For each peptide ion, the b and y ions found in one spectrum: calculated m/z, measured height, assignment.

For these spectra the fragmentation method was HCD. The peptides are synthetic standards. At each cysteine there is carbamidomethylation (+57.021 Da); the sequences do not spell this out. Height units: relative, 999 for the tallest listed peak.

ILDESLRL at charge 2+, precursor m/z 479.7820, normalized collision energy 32
132.1019[30] <y1>
227.1754[80] <b2>
288.2030[20] <y2>
342.2024[20] <b3>
401.2871[20] <y3>
488.3191[120] <y4>
617.3617[240] <y5>
732.3887[999] <y6>
827.4622[20] <b7>
845.4727[390] <y7>

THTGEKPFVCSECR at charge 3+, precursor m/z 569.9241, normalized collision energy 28
175.1190[55] <y1>
239.1139[749] <b2>
335.1496[111] <y2>
340.1616[111] <b3>
449.7245[28] <b8++>
499.2587[55] <b9++>
526.2256[55] <b5>
527.7259[139] <y8++>
551.2242[139] <y4>
579.2740[28] <b10++>
591.7734[83] <y9++>
654.3206[28] <b6>
656.2947[55] <y10++>
684.8054[222] <y11++>
711.2549[278] <y5>
735.3292[999] <y12++>
810.3233[83] <y6>
957.3917[55] <y7>
1054.4445[305] <y8>

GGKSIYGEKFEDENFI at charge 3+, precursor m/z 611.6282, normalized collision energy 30
115.0502[20] <b2>
132.1019[859] <y1>
243.1452[140] <b3>
279.1703[509] <y2>
330.1772[220] <b4>
393.2133[40] <y3>
443.2613[440] <b5>
534.2797[80] <b10++>
598.8010[150] <b11++>
606.3246[370] <b6>
656.3144[609] <b12++>
663.3461[70] <b7>
720.8357[430] <b13++>
777.8572[999] <b14++>
792.3887[190] <b8>
851.3914[190] <b15++>
920.4836[60] <b9>

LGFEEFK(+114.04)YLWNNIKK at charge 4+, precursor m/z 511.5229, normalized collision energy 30
147.1128[220] <y1>
171.1128[310] <b2>
275.2078[190] <y2>
401.7321[300] <y6++>
458.2742[360] <y7++>
502.3347[270] <y4>
539.8058[619] <y8++>
576.2664[120] <b5>
616.3777[619] <y5>
624.9929[360] <y13+++>
644.0001[210] <y14+++>
660.8748[400] <y9++>
734.4090[460] <y10++>
798.9303[320] <y11++>
802.4570[969] <y6>
863.4516[999] <y12++>
915.5411[220] <y7>
1078.6044[210] <y8>

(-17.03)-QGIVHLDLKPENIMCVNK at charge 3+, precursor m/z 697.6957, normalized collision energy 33
147.1128[300] <y1>
261.1557[400] <y2>
360.2242[100] <y3>
518.2722[719] <b5>
520.2548[240] <y4>
552.7625[430] <y9++>
631.3562[230] <b6>
651.2953[230] <y5>
664.3539[80] <b12++>
720.8959[150] <b13++>
730.8654[120] <y12++>
746.3832[999] <b7>
764.3793[140] <y6>
787.4075[160] <y13++>
855.9370[160] <y14++>
859.4672[539] <b8>
866.4315[330] <b15++>
878.4222[270] <y7>
987.5622[210] <b9>
1007.4648[160] <y8>
1104.5176[440] <y9>

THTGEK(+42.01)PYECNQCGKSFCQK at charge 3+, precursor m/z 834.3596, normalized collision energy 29
147.1128[70] <y1>
239.1139[999] <b2>
340.1616[100] <b3>
435.2020[80] <y3>
526.2256[60] <b5>
543.2485[60] <b9++>
582.2704[70] <y4>
669.3025[200] <y5>
696.3311[559] <b6>
854.4189[200] <y7>
903.3738[659] <y14++>
988.4266[250] <y15++>
1014.4495[240] <y8>
1081.4586[190] <y17++>
1131.9824[410] <y18++>